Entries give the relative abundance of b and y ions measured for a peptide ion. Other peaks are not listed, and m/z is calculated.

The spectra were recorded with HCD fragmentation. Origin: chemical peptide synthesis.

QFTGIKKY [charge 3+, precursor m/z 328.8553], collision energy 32
182.081 45 y1+
276.181 15 y4++
304.692 71 y5++
310.176 100 y2+
338.195 4 b6++
355.216 56 y6++
402.242 9 b7++
428.750 9 y7++
438.271 98 y3+
551.355 15 y4+
608.377 42 y5+
709.424 18 y6+

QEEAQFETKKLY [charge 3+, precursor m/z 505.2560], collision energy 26
182.081 25 y1+
258.108 4 b2+
295.165 11 y2+
326.705 18 y5++
391.226 7 y6++
423.260 7 y3+
458.188 7 b4+
464.761 68 y7++
528.790 46 y8++
551.355 7 y4+
564.308 100 y9++
628.830 93 y10++
652.403 21 y5+
666.843 11 b11++
693.351 18 y11++
781.445 14 y6+
928.514 14 y7+

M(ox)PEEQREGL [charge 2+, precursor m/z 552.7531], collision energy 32
132.102 15 y1+
189.123 12 y2+
245.095 22 b2+
318.166 3 y3+
374.138 13 b3+
474.267 40 y4+
479.235 92 y8++
487.206 5 b8++
503.181 4 b4+
602.326 51 y5+
731.368 93 y6+
860.411 99 y7+
957.464 100 y8+
973.404 3 b8+

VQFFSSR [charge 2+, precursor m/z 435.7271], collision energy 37
175.119 26 y1+
228.134 24 b2+
248.629 2 y4++
262.151 10 y2+
349.183 30 y3+
496.251 46 y4+
643.320 100 y5+
771.378 13 y6+

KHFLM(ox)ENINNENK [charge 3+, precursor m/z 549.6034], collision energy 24
147.113 5 y1+
261.156 19 y2+
266.161 11 b2+
309.646 6 y5++
337.178 5 b5++
366.188 11 y6++
390.198 4 y3+
401.699 15 b6++
413.230 8 b3+
423.209 5 y7++
458.721 47 b7++
504.241 21 y4+
515.263 33 b8++
526.314 8 b4+
561.248 10 y9++
572.284 11 b9++
617.790 8 y10++
618.284 100 y5+
629.306 5 b10++
673.349 5 b5+
691.324 7 y11++
693.827 13 b11++
731.368 36 y6+
750.849 6 b12++
759.854 9 y12++
802.392 7 b6+
845.411 14 y7+
916.435 20 b7+
974.454 11 y8+
1029.519 4 b8+
1121.489 3 y9+

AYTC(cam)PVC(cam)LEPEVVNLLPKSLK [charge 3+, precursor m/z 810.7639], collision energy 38
147.113 9 y1+
235.108 38 b2+
260.197 4 y2+
336.155 14 b3+
347.229 22 y3+
475.324 5 y4+
496.186 2 b4+
572.377 100 y5+
668.914 4 y12++
685.461 18 y6+
692.307 2 b6+
798.545 6 y7+
912.588 17 y8+
1011.656 11 y9+
1094.464 2 b9+
1110.724 3 y10+
1336.820 21 y12+
1465.862 3 y13+
1578.947 2 y14+

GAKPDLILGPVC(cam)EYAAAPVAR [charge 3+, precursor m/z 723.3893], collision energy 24
175.119 3 y1+
221.642 4 y4++
246.156 3 y2+
257.161 6 b3+
328.198 1 y7++
345.224 1 y3+
404.750 2 b8++
409.730 6 y8++
433.261 4 b9++
442.277 73 y4+
469.241 2 b5+
481.787 4 b10++
513.314 59 y5+
531.321 4 b11++
554.266 17 y10++
582.325 11 b6+
584.352 100 y6+
611.337 5 b12++
652.327 24 y12++
655.389 94 y7+
675.858 10 b13++
680.838 26 y13++
695.409 28 b7+
737.380 14 y14++
757.390 11 b14++
792.908 11 b15++
793.922 7 y15++
808.493 33 b8+
818.452 54 y8+
828.427 6 b16++
850.464 1 y16++
863.945 4 b17++
865.514 27 b9+
912.472 1 b18++
947.495 25 y9+
956.503 4 y18++
1061.635 19 b11+
1107.525 25 y10+
1206.594 3 y11+
1221.666 3 b12+
1303.646 2 y12+
1350.709 7 b13+
1360.668 3 y13+

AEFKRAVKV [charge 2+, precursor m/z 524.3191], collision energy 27
201.087 9 b2+
246.181 16 y2+
348.155 1 b3+
401.732 3 b7++
416.287 1 y4+
424.279 35 y7++
465.780 100 b8++
488.801 5 y8++
572.388 5 y5+
632.352 2 b5+
700.483 6 y6+
703.389 2 b6+
802.457 29 b7+
847.551 11 y7+
930.552 2 b8+

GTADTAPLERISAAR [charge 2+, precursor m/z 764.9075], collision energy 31
159.076 3 b2+
175.119 19 y1+
230.114 1 b3+
246.156 1 y2+
345.140 4 b4+
404.225 3 y4+
446.188 3 b5+
506.799 8 y9++
517.225 4 b6+
517.309 3 y5+
542.317 5 y10++
592.841 100 y11++
650.354 4 y12++
673.410 4 y6+
685.873 3 y13++
1012.590 4 y9+
1212.622 1 b12+
1283.659 3 b13+
1354.696 8 b14+

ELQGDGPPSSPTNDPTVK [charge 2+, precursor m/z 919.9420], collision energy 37
147.113 12 y1+
243.134 6 b2+
246.181 15 y2+
347.229 6 y3+
371.193 4 b3+
444.282 100 y4+
559.309 9 y5+
571.788 3 y11++
600.262 2 b6+
620.314 16 y12++
648.825 1 y13++
673.352 9 y6+
774.399 5 y7+
855.421 4 y17++
871.452 54 y8+
958.484 21 y9+
1045.516 14 y10+
1142.569 32 y11+
1239.622 23 y12+
1296.643 18 y13+
1411.670 2 y14+
1468.691 4 y15+

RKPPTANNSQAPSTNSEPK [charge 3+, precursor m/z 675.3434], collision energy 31
147.113 2 y1+
187.108 2 y3++
244.166 29 y2+
285.203 10 b2+
326.200 3 b6++
373.208 1 y3+
383.222 2 b7++
430.211 34 y8++
440.243 6 b8++
460.240 6 y4+
465.730 5 y9++
483.759 17 b9++
547.789 28 b10++
573.275 2 y11++
580.357 2 b5+
583.307 28 b11++
651.394 7 b6+
675.331 24 y6+
762.363 12 y7+
765.437 8 b7+
826.411 1 b16++
859.416 100 y8+
870.413 5 y17++
879.480 6 b8+
890.932 4 b17++
930.453 37 y9+
966.512 5 b9+
1058.511 9 y10+
1094.570 5 b10+
1145.543 6 y11+
1165.607 11 b11+

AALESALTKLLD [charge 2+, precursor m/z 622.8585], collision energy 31
134.045 13 y1+
143.081 33 b2+
247.129 53 y2+
256.166 71 b3+
360.213 7 y3+
385.208 27 b4+
443.256 36 b9++
472.240 11 b5+
488.308 33 y4+
499.798 9 b10++
543.277 22 b6+
551.821 5 y10++
589.356 56 y5+
656.361 19 b7+
702.440 46 y6+
757.409 28 b8+
773.477 34 y7+
860.509 100 y8+
885.504 31 b9+
989.551 52 y9+
998.588 88 b10+
1102.635 10 y10+
1111.672 4 b11+

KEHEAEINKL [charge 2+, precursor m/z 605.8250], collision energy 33
258.145 22 b2+
260.197 51 y2+
362.667 10 b6++
374.240 20 y3+
395.204 24 b3+
419.209 14 b7++
477.256 39 y8++
524.246 33 b4+
540.278 14 b9++
595.283 24 b5+
687.404 22 y6+
724.326 61 b6+
816.446 31 y7+
837.410 78 b7+
951.453 100 b8+
953.505 37 y8+
1082.548 20 y9+